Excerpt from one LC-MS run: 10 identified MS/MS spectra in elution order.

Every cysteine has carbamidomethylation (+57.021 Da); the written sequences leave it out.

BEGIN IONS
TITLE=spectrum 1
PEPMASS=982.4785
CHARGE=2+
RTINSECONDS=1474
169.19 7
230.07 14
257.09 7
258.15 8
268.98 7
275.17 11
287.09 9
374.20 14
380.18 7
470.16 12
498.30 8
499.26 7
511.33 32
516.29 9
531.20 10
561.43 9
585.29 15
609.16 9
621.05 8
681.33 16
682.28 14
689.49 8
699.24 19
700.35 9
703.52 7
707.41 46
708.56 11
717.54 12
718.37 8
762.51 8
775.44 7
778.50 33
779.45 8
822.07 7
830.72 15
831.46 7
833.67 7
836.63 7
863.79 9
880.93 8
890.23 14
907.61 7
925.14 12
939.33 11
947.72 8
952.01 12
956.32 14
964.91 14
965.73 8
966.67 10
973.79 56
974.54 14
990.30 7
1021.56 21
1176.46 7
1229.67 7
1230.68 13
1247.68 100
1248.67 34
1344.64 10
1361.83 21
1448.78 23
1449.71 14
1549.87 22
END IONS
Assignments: 1247.68 (y(11)), 973.79 (precursor-H2O++), 707.41 (y(6)), 1248.67 (y(11) isotope), 778.50 (y(7)), 511.33 (y(4)), 1448.78 (y(13)), 1549.87 (y(14)), 1361.83 (y(12)), 1021.56 (y(9)), 699.24 (b(7)-H2O), 681.33 (y(12)++), 585.29 (b(6)-H2O), 1449.71 (y(13) isotope), 374.20 (y(3)), 890.23 (y(16)++), 1230.68 (y(11)-NH3), 717.54 (b(7)), 275.17 (y(2)), 708.56 (y(6) isotope), 1344.64 (y(12)-NH3), 516.29 (b(5)), 287.09 (b(3)), 258.15 (y(2)-NH3), 779.45 (y(7) isotope), 498.30 (b(5)-H2O), 880.93 (y(16)-H2O++), 775.44 (y(14)++), 907.61 (y(8)), 169.19 (b(2)-NH3), 257.09 (y(2)-H2O)
First choice: ANTQTSNPENEAPVHVQK
Confidence in the match: very high, 99%
Mods: none | Precursor mass error: +1.5 ppm | Residues the ladder does not order: A1-N2, P8-E9, P13-V14, Q17-K18

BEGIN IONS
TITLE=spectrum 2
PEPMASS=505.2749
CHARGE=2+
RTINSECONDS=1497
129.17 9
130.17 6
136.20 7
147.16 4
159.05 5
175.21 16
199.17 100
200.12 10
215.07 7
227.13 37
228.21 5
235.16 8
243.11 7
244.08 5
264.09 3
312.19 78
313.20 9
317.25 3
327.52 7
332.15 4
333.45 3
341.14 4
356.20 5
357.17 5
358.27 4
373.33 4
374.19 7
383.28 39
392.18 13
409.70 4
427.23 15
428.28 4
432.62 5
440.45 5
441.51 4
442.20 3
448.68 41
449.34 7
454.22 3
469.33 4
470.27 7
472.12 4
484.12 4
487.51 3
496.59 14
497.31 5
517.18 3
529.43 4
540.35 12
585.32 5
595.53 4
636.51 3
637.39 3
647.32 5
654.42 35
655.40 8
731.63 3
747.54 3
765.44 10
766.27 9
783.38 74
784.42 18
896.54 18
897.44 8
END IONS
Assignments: 199.17 (a(2)), 312.19 (y(2)), 783.38 (y(6)), 448.68 (y(7)++), 383.28 (y(6)-H2O++), 227.13 (b(2)), 654.42 (y(5)), 896.54 (y(7)), 784.42 (y(6) isotope), 175.21 (y(1)), 427.23 (y(3)), 496.59 (precursor-H2O++), 392.18 (y(6)++), 540.35 (y(4)), 765.44 (y(6)-H2O), 897.44 (y(7) isotope), 655.40 (y(5) isotope), 470.27 (b(4)), 356.20 (b(3)), 428.28 (y(3) isotope)
First choice: ILENIDHR
Confidence in the match: very high, 99%
Mods: none | Precursor mass error: +0.0 ppm | Residues the ladder does not order: none

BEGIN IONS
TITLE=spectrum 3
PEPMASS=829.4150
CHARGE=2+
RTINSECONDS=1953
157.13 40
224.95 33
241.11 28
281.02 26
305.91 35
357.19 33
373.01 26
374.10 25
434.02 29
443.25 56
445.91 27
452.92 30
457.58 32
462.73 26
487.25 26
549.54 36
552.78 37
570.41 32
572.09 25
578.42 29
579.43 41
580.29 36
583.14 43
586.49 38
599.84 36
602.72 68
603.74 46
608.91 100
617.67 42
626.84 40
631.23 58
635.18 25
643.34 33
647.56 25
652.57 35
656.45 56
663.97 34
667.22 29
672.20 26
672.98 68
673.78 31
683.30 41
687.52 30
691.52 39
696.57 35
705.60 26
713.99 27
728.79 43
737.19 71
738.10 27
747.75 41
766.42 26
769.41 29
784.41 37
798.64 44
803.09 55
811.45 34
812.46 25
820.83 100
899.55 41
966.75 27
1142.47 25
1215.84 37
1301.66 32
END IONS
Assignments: 820.83 (precursor-H2O++), 672.98 (y(12)++), 656.45 (y(6)), 443.25 (b(4)), 899.55 (y(8)), 157.13 (a(2)), 1215.84 (y(11)), 784.41 (y(7)), 357.19 (y(3)), 1301.66 (b(12))
First choice: AIEEGQMDKANNPLK
Confidence in the match: very high, 99%
Mods: none | Precursor mass error: +0.8 ppm | Residues the ladder does not order: A1-E3, G5-M7, A10-N12, P13-K15

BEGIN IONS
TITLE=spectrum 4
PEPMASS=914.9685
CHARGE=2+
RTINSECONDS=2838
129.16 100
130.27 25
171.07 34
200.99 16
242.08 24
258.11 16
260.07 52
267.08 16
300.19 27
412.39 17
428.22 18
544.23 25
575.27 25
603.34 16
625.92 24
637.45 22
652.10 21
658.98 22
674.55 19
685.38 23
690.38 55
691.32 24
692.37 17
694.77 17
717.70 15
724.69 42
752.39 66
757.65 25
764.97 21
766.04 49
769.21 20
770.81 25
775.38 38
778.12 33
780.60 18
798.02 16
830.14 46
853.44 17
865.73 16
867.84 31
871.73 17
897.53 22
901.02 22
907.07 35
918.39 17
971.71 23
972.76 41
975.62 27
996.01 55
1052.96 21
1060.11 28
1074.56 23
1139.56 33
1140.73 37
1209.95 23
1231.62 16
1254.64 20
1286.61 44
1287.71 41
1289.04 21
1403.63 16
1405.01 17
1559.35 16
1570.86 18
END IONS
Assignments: 129.16 (y(1)-H2O), 690.38 (y(6)), 260.07 (y(2)), 830.14 (y(16)++), 1286.61 (y(13)), 1287.71 (y(13) isotope), 171.07 (b(2)), 1139.56 (b(12)), 300.19 (b(3)), 691.32 (y(6) isotope), 242.08 (y(2)-H2O), 428.22 (b(4)), 603.34 (y(5))
First choice: VAEKDGGNSPAISLDDIK
Confidence in the match: very high, 99%
Mods: none | Precursor mass error: +0.6 ppm | Residues the ladder does not order: V1-A2, G6-I12, L14-D16, I17-K18

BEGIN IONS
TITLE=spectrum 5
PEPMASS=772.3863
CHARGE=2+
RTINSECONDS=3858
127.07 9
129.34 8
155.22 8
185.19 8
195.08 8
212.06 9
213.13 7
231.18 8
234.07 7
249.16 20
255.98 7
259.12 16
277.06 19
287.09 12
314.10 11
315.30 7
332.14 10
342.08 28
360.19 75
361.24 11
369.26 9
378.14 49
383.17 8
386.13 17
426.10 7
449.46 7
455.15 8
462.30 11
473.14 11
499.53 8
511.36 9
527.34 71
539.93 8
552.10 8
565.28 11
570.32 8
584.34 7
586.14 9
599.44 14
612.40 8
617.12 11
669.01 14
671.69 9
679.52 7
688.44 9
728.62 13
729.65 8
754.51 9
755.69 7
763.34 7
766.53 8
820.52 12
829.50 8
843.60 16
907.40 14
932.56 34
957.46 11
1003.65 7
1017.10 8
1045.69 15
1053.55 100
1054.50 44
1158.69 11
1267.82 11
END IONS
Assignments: 1053.55 (y(9)), 360.19 (b(3)-H2O), 527.34 (y(9)++), 378.14 (b(3)), 1054.50 (y(9) isotope), 249.16 (a(2)), 277.06 (b(2)), 843.60 (y(7)), 259.12 (b(2)-H2O), 599.44 (y(5)), 728.62 (y(6)), 1267.82 (y(11)), 462.30 (y(4)), 361.24 (b(3)-H2O isotope), 129.34 (y(1)-H2O), 729.65 (y(6) isotope), 570.32 (b(5)-H2O), 234.07 (y(2))
First choice: EFTLPLDEHDLSK
Confidence in the match: very high, 99%
Mods: none | Precursor mass error: +0.9 ppm | Residues the ladder does not order: E1-F2, P5-L6, D10-L11, S12-K13

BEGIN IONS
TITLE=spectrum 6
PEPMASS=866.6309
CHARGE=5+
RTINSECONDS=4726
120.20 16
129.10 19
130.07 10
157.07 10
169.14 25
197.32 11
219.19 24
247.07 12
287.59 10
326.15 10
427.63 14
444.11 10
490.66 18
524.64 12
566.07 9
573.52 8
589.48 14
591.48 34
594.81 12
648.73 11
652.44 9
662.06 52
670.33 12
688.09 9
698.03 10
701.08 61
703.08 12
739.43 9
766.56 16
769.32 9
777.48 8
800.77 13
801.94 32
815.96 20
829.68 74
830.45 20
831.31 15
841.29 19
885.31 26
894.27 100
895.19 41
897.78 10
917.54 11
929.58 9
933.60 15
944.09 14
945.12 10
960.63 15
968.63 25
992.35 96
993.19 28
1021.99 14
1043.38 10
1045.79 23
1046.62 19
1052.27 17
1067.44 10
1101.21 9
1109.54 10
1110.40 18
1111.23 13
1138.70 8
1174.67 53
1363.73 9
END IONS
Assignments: 894.27 (y(17)++), 992.35 (y(19)++), 829.68 (y(16)++), 701.08 (y(13)++), 662.06 (y(19)+++), 591.48 (y(5)), 219.19 (a(2)), 1045.79 (b(18)++), 1110.40 (b(19)++), 589.48 (b(5)), 594.81 (y(11)++), 247.07 (b(2)), 197.32 (y(3)++), 917.54 (b(8)), 157.07 (y(1)-H2O), 1101.21 (b(19)-H2O++), 652.44 (y(12)++), 777.48 (y(7))
First choice: FVQTLKAEGDGLFDRPEWEQPVEGAEPDRAALADTPFAR
Confidence in the match: high, 90%
Mods: none | Precursor mass error: +1.0 ppm | Residues the ladder does not order: F1-V2, Q3-L5, K6-E8, G9-W18, P21-V22, G24-E26, R29-L32, A33-D34, T35-P36, F37-R39

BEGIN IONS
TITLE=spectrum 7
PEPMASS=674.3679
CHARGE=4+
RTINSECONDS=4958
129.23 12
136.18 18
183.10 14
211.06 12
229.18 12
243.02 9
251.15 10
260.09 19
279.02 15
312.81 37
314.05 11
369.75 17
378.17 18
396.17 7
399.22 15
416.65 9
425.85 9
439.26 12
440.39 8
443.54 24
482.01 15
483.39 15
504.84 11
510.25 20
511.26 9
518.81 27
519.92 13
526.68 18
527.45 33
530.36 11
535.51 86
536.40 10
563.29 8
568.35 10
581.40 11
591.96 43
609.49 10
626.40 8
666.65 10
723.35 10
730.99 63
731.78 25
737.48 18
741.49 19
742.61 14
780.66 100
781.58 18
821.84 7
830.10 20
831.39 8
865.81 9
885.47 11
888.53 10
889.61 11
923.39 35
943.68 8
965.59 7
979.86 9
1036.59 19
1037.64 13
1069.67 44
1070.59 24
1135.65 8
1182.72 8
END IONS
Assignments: 780.66 (y(14)++), 535.51 (y(10)++), 730.99 (y(13)++), 1069.67 (y(10)), 591.96 (y(11)++), 312.81 (b(6)++), 923.39 (y(17)++), 527.45 (b(5)), 518.81 (b(10)++), 1070.59 (y(10) isotope), 443.54 (y(8)++ or y(12)-H2O+++), 830.10 (y(15)++), 260.09 (y(2)), 1036.59 (b(10)), 737.48 (b(7)), 136.18 (Y immonium), 483.39 (b(9)++), 399.22 (b(4)), 1037.64 (b(10) isotope), 129.23 (y(1)-H2O), 885.47 (y(8)), 568.35 (b(11)++), 666.65 (b(13)-H2O++), 865.81 (y(16)++), 425.85 (b(8)++), 979.86 (y(18)++), 1182.72 (y(11)), 1135.65 (b(11)), 965.59 (b(9))
First choice: NKGVQPLLDAVVDYLPSPADRGEIK
Confidence in the match: very high, 99%
Mods: none | Precursor mass error: +1.4 ppm | Residues the ladder does not order: N1-V4, D13-Y14, P16-S17, P18-E23, I24-K25

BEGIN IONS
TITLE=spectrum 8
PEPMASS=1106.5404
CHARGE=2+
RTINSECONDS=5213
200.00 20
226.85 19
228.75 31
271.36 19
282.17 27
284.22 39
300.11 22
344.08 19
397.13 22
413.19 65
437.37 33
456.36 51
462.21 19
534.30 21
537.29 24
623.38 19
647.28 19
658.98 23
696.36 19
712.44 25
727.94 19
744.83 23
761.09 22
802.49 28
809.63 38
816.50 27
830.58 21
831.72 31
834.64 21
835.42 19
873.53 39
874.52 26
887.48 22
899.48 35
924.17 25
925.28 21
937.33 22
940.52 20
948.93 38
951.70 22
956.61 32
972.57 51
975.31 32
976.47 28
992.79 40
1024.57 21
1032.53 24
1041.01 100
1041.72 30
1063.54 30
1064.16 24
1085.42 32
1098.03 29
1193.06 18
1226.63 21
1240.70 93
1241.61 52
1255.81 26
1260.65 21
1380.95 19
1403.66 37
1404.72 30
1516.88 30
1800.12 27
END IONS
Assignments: 1041.01 (y(18)++), 1240.70 (y(11)), 413.19 (b(4)), 1241.61 (y(11) isotope), 456.36 (y(4)), 972.57 (b(8)), 992.79 (y(17)++), 809.63 (b(7)), 1403.66 (y(12)), 899.48 (y(8)), 1404.72 (y(12) isotope), 1516.88 (y(13)), 1800.12 (y(15)), 696.36 (b(6)), 271.36 (y(2)-NH3)
First choice: MPPSPWLYPEDQISDAPLR
Confidence in the match: high, 90%
Mods: none | Precursor mass error: -0.4 ppm | Residues the ladder does not order: P3-S4, P5-W6, P9-D11, Q12-D15, A16-R19

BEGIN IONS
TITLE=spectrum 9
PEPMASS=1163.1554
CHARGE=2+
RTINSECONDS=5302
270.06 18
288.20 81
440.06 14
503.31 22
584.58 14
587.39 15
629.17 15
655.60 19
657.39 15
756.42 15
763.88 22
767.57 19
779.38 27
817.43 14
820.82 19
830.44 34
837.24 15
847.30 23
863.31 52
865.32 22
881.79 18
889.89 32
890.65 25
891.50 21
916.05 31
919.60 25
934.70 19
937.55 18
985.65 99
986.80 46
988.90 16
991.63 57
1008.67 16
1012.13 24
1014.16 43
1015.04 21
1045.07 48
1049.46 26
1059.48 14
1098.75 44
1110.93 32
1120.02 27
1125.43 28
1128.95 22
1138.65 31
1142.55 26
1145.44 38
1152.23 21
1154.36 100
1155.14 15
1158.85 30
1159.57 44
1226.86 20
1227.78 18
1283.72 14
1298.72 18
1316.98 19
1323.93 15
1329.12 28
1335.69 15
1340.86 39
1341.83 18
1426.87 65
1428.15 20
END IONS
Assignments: 1154.36 (precursor-H2O++), 985.65 (y(9)), 288.20 (y(2)), 1426.87 (y(13)), 991.63 (y(19)++), 986.80 (y(9) isotope), 1098.75 (y(10)), 1340.86 (b(13)), 1049.46 (y(20)++), 763.88 (y(14)++), 1226.86 (y(11)), 934.70 (y(17)++), 1341.83 (b(13) isotope), 587.39 (y(5)-H2O), 1323.93 (b(13)-NH3), 817.43 (y(7)), 440.06 (b(5)-H2O)
First choice: EVDGGLQTVSLKLPAIVTTDLR
Confidence in the match: very high, 99%
Mods: none | Precursor mass error: +0.5 ppm | Residues the ladder does not order: E1-V2, L6-T8, S10-L11, P14-A15, I16-D20, L21-R22

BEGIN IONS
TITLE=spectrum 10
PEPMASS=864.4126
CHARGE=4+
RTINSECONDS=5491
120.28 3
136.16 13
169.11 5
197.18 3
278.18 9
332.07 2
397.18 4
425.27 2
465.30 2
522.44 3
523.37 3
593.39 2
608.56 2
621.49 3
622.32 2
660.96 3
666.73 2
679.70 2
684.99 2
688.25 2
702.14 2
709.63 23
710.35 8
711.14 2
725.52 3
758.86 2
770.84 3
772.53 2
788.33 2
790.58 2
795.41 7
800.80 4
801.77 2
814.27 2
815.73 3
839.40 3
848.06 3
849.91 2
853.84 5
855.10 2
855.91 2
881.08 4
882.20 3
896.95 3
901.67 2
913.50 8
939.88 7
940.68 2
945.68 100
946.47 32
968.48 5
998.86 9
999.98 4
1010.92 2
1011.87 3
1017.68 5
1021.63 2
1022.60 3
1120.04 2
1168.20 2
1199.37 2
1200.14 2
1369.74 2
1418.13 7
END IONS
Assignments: 945.68 (y(26)+++), 136.16 (Y immonium), 278.18 (b(3)), 998.86 (y(18)++), 120.28 (F immonium), 621.49 (b(6)), 1120.04 (y(20)++), 855.10 (y(16)++), 425.27 (b(4)), 772.53 (y(7)-H2O), 790.58 (y(7))
First choice: GGYFPVPPQDSAQDMRGEMLAAMQSMGVKVEK
Confidence in the match: high, 90%
Mods: none | Precursor mass error: +0.7 ppm | Residues the ladder does not order: G1-Y3, P5-V6, P7-A12, Q13-D14, M15-R16, G17-S25, M26-K32

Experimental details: The sample is from Methylorubrum extorquens PA1. Conditions of this sample: strain: PA1; material: bacterial cells. Proteins were digested with trypsin. The instrument in this experiment was Orbitrap Fusion; ions were fragmented by HCD. The fragment scans are low resolution (about ±0.5 m/z).